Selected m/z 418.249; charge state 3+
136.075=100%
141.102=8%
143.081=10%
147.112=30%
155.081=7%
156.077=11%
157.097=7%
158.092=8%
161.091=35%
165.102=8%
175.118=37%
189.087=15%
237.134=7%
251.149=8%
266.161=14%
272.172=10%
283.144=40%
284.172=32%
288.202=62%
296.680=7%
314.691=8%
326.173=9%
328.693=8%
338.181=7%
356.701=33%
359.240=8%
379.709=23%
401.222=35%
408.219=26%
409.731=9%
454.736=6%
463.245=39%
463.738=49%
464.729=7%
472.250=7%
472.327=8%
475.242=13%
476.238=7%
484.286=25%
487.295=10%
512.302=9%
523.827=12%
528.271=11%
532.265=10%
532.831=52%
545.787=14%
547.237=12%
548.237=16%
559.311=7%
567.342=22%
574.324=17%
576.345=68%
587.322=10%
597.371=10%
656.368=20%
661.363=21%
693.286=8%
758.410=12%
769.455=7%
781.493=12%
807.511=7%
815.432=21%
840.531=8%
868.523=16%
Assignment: TSTRPIITVHK, probability 0.99
Molecular formula: C55H97N17O16 | Calculated monoisotopic mass: 1251.7299 Da | Intensity explained: 30% | Bond coverage: 7 of 10 | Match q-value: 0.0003 | Specificity: one end was not made by the enzyme | Order not fixed by the main ion series: T3-R4, P5-I6, T8-V9
Labelled peaks: 147.11 -> y1, 284.17 -> y2, 484.29 -> y4, 597.37 -> y5, 807.51 -> y7, 532.83 -> y9(2+), 576.35 -> y10(2+), 189.09 -> b2, 656.37 -> b6, 328.69 -> b6(2+), 769.46 -> b7, 266.16 -> y2-H2O, 523.83 -> y9-H2O(2+), 567.34 -> y10-H2O(2+), 161.09 -> a2, 338.18 -> TVH internal

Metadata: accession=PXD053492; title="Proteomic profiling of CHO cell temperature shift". The sample is from Cricetulus griseus. Conditions of this sample: strain: CHO-K1 (monoclonal antibody producing); material: cells; medium: SFM-II; treatment: temperature shift to 31 °C. The peptides come from proteins digested with trypsin. Tandem mass spectra were obtained on Orbitrap Eclipse by means of HCD fragmentation.